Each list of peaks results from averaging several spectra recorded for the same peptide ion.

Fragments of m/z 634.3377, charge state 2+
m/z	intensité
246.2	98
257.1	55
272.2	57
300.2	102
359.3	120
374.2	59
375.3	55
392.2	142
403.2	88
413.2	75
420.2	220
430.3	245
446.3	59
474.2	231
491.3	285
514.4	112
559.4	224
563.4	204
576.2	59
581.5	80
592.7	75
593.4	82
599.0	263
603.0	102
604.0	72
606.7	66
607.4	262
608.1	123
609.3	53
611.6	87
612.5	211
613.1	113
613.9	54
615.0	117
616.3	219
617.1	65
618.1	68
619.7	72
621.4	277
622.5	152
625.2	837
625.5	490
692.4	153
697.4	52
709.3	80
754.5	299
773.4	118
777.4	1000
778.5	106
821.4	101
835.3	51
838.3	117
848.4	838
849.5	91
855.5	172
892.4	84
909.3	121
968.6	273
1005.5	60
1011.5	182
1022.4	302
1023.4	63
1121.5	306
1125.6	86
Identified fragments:
m/z 246.2: y2
m/z 359.3: y3
m/z 430.3: y4
m/z 559.4: y5
m/z 777.4: y7
m/z 848.4: y8
m/z 1011.5: y9
m/z 1125.6: y10
m/z 563.4: y10++
m/z 599.0: y11++
m/z 257.1: b3
m/z 420.2: b4
m/z 491.3: b5
m/z 709.3: b7
m/z 838.3: b8
m/z 909.3: b9
m/z 1022.4: b10
m/z 1121.5: b11
m/z 413.2: y4-NH3
m/z 403.2: b4-NH3
m/z 474.2: b5-NH3
m/z 821.4: b8-NH3
m/z 892.4: b9-NH3
m/z 1005.5: b10-NH3
m/z 392.2: a4
m/z 625.2: prec-H2O++
m/z 778.5: y7 13C
m/z 849.5: y8 13C
m/z 1023.4: b10 13C
Likeliest peptide: AANYAFAEAIVK
Certainty: very strong, 99%
Alternative assignments: -
PTMs: none | Molecular formula: C59H90N14O17 | Calculated mass: 1266.6608 Da | Explained intensity: 60% | Source protein: Alpha,alpha-trehalose-phosphate synthase [UDP-forming] (tps1, P40387) | Residues: 135-146 | Species: Schizosaccharomyces pombe | Residues whose order the peaks leave open: F6-A7

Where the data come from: The sample originates from Schizosaccharomyces pombe. The fragments were produced by CID. Fragment tolerance: 0.5 m/z.